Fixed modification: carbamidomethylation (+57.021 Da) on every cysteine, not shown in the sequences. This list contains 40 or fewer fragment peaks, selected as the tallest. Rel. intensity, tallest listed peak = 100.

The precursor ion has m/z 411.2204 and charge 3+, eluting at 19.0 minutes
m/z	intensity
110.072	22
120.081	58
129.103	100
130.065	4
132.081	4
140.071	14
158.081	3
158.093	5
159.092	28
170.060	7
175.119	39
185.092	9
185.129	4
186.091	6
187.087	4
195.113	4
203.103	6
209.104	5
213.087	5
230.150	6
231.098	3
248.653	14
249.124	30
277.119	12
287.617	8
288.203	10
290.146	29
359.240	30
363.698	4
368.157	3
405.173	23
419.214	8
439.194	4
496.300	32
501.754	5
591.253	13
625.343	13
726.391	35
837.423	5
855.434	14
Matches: {"TKFETEHALR": 0.98}
Modified residues: none
Theoretical neutral mass: 1230.6357 Da
Precursor mass error: +3.0 ppm
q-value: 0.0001
Source protein: Keratin, type I cytoskeletal 19 (Krt19, P19001)
Residues: 170-179
Observed mass: 1230.639 Da
Order not shown by the fragments: T1-K2
Labelled peaks: 175.119 (y1); 288.203 (y2); 359.240 (y3); 496.300 (y4); 248.653 (y4^2+); 625.343 (y5); 726.391 (y6); 363.698 (y6^2+); 855.434 (y7); 501.754 (y8^2+); 230.150 (b2); 158.093 (y1-NH3); 837.423 (y7-H2O); 419.214 (y7-H2O^2+); 185.129 (int(AL)); 203.103 (int(ET-CO)); 209.104 (int(HA)); 213.087 (int(ET-H2O)); 231.098 (int(ET)); 249.124 (int(FE-CO)); 277.119 (int(FE)); 368.157 (int(TEH)); 439.194 (int(TEHA)); 110.072 (immonium H); 120.081 (immonium F)

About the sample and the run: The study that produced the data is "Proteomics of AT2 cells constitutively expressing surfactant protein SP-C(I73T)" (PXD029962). Organism: Mus musculus. Sample details: strain: C57BL/6J; material: isolated lung alveolar type 2 cells; genotype: Sftpc I73T knock-in (I73T/CreERT). Peptides were produced with trypsin as the protease. How were the spectra acquired? On Q Exactive HF, using HCD.